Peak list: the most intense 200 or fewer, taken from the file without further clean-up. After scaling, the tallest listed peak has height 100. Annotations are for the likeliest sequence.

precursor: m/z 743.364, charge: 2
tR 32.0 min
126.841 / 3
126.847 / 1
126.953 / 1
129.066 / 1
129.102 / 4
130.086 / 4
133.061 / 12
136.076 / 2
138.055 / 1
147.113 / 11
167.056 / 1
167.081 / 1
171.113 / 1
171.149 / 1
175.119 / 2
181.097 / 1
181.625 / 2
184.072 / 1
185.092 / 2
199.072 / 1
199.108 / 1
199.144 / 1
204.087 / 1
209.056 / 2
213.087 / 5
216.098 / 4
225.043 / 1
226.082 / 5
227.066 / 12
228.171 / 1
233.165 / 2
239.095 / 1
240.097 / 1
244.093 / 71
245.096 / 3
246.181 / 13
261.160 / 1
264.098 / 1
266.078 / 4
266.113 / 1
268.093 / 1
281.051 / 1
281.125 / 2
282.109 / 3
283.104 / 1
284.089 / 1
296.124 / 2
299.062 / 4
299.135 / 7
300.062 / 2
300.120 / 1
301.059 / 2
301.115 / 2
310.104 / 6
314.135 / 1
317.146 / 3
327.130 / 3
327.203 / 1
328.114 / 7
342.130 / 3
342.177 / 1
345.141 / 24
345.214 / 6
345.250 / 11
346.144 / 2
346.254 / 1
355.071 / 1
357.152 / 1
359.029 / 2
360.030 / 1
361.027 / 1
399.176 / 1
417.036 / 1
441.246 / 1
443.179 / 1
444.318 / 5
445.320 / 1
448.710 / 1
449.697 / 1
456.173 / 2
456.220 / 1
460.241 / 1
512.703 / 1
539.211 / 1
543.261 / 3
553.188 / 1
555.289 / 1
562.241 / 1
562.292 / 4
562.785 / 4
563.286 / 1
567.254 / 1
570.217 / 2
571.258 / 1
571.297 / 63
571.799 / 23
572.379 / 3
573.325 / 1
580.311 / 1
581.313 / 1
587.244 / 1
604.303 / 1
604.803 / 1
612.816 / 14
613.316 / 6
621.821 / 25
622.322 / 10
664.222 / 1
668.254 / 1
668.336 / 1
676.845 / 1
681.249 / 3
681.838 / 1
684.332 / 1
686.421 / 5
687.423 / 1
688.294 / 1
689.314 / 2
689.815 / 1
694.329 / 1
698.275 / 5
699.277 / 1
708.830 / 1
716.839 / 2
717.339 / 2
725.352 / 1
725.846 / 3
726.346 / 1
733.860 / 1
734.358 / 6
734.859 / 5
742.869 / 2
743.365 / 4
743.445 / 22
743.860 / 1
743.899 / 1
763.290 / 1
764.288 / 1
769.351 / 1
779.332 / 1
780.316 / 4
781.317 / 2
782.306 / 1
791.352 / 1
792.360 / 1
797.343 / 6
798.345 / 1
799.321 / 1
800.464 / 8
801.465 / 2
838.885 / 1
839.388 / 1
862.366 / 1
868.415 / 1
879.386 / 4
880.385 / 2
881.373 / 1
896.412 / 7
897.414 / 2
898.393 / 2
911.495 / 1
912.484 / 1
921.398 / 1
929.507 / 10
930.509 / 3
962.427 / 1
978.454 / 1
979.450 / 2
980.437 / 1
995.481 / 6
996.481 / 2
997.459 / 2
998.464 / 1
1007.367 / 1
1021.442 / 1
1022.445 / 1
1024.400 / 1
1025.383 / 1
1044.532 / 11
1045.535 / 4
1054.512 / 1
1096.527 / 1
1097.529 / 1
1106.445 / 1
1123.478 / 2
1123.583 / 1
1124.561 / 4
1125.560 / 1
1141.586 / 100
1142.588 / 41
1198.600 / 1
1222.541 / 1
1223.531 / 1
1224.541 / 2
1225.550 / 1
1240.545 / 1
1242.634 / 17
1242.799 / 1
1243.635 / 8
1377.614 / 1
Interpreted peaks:
147.113  y1 +K
246.181  y2 +V
345.250  y3 +V
444.318  y4 +V
572.379  y5 +Q
686.421  y6 +N
800.464  y7 +N
929.507  y8 +E
1044.532  y9 +D
1141.586  y10 +P
571.297  y10 2+
1242.634  y11 +T
621.821  y11 2+
244.093  b2 +DQ
345.141  b3 +T
1240.545  b11
129.102  y1-H2O
130.086  y1-NH3
228.171  y2-H2O
911.495  y8-H2O
912.484  y8-NH3
1123.583  y10-H2O
1124.561  y10-NH3
562.292  y10-H2O 2+
562.785  y10-NH3 2+
612.816  y11-H2O 2+
676.845  y12-H2O 2+
226.082  b2-H2O
227.066  b2-NH3
327.130  b3-H2O
328.114  b3-NH3
539.211  b5-H2O
668.254  b6-H2O
1024.400  b9-H2O
1025.383  b9-NH3
1222.541  b11-H2O
216.098  a2
317.146  a3
734.358  parent-H2O 2+
743.365  parent 2+
171.113  internal TP-CO
171.149  internal VV-CO
181.097  internal TP-H2O
185.092  internal PD-CO
199.108  internal TP
199.144  internal VV
213.087  internal PD
296.124  internal TPD-H2O
314.135  internal TPD
327.203  internal QVV
342.130  internal PDE
342.177  internal NQV
357.152  internal NNQ
441.246  internal NQVV
443.179  internal TPDE
456.173  internal PDEN
456.220  internal NNQV
570.217  internal PDENN
698.275  internal PDENNQ
245.096  b2 13C
346.144  b3 13C
346.254  y3 13C
445.320  y4 13C
563.286  y10-NH3 2+ 13C
571.799  y10 2+ 13C
613.316  y11-H2O 2+ 13C
622.322  y11 2+ 13C
687.423  y6 13C
699.277  internal PDENNQ 13C
734.859  parent-H2O 2+ 13C
801.465  y7 13C
930.509  y8 13C
1045.535  y9 13C
1125.560  y10-NH3 13C
1142.588  y10 13C
1243.635  y11 13C
Possible sequences: {"DQTPDENNQVVVK": "firm"}
Modified residues: none | Chemical formula: C61H100N18O25 | Calculated monoisotopic mass: 1484.7107 Da | Backbone bonds with an ion: 11 of 12 | Organism: Cricetulus griseus

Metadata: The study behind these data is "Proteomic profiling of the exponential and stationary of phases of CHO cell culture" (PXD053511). The sample was obtained from Cricetulus griseus. The sample: strain: CHO-K1GS (non-antibody producing); material: cell pellet; medium: CD FortiCHO with 4 mM L-glutamine; treatment: cycloheximide before harvest; dose: 100 µg/ml for 5 min; time: 96 h (exponential phase). The peptides come from proteins digested with trypsin. Spectra from Orbitrap Eclipse, fragmentation method HCD.